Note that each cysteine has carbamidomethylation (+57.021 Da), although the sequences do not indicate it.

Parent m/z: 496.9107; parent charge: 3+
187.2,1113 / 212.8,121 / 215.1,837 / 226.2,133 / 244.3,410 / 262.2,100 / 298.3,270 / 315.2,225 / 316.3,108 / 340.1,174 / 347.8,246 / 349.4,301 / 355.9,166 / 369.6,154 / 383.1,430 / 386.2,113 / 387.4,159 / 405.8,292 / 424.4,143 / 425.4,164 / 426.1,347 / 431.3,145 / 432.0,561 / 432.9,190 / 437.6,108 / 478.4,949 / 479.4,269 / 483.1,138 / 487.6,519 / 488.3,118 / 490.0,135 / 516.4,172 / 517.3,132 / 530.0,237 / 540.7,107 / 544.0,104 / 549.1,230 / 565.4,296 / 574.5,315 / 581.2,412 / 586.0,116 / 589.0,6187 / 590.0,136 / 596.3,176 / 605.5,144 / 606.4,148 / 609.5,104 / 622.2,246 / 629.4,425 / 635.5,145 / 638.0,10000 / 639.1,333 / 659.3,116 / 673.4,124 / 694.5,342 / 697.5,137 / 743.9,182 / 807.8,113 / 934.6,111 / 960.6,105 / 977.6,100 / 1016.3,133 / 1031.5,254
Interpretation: TLSRGS(ph)ILS(ph)VAPK 0.80; alternatively TLS(ph)RGSILS(ph)VAPK 0.15
The peaks do not settle the modification site.
Observed mass: 1487.710 Da
Peaks accounted for (top candidate): 187.2 (a2), 215.1 (b2), 244.3 (y2), 315.2 (y3), 347.8 (y6++), 349.4 (b7-H3PO4++), 405.8 (b8-H3PO4++), 574.5 (b11-H3PO4++), 581.2 (y5), 589.0 (y11-H3PO4++), 638.0 (y11++), 1031.5 (y9)

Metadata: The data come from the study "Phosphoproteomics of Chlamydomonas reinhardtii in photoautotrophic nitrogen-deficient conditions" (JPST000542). Conditions of this sample: organism: Chlamydomonas reinhardtii; material: cells; genotype: wild type; medium: photoautotrophic, nitrogen-deficient, air with 5% CO2. Proteolysis: trypsin. Measured on LTQ Orbitrap. Fragments were measured at unit resolution, so match them within 0.5 m/z.